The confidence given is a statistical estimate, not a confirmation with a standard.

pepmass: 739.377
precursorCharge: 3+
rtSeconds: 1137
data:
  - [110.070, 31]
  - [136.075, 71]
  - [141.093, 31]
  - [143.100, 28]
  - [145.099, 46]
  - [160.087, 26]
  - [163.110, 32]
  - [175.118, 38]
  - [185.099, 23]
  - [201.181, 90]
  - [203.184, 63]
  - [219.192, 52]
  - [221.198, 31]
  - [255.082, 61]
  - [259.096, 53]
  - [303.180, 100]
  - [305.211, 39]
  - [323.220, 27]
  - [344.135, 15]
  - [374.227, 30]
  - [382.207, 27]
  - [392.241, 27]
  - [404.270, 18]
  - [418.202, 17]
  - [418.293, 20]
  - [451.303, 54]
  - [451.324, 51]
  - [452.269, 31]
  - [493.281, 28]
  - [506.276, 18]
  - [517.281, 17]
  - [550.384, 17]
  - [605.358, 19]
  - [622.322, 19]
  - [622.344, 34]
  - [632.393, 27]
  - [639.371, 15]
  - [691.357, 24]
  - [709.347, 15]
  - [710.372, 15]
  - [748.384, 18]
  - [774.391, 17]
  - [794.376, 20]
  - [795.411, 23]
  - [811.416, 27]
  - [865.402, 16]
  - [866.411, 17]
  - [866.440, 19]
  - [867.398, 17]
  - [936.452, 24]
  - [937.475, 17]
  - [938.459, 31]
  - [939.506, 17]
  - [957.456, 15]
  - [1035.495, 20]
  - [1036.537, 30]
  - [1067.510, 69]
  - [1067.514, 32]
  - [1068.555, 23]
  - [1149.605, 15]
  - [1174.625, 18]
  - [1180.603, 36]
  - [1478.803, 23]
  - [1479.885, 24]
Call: (itraq8)-STESTQELVAANYVDQR as its M+1 isotope
Posterior probability: 90%
Other contenders: -
Formula: C86[13C]7H151N26[15N]O35
Intensity explained: 28%
Bonds covered: 12 of 16
Organism: Arachis hypogaea
Residues whose order the peaks leave open: T2-E3, S4-Q6, N12-Y13
Fragment annotation: 136.075 Imm-Y | 175.118 y(1) | 303.180 y(2) | 305.211 cleaved tag | 392.241 b(1) | 418.202 y(3) | 517.281 y(4) | 622.344 b(3) | 691.357 b(4)-H2O | 794.376 y(6) | 865.402 y(7) | 866.411 y(7) isotope | 936.452 y(8) | 938.459 b(6) | 1067.514 b(7) | 1180.603 b(8)

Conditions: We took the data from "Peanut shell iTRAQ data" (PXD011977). The sample material stems from Arachis hypogaea. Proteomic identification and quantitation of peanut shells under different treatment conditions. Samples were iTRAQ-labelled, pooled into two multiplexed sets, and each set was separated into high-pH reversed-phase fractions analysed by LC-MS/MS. Sample details: run type: fraction series; material: shell; extract: high-pH reversed-phase peptide fraction; itraq channels: mixed treatment conditions. Protease: trypsin. The mass spectrometer used for acquisition was TripleTOF 5600.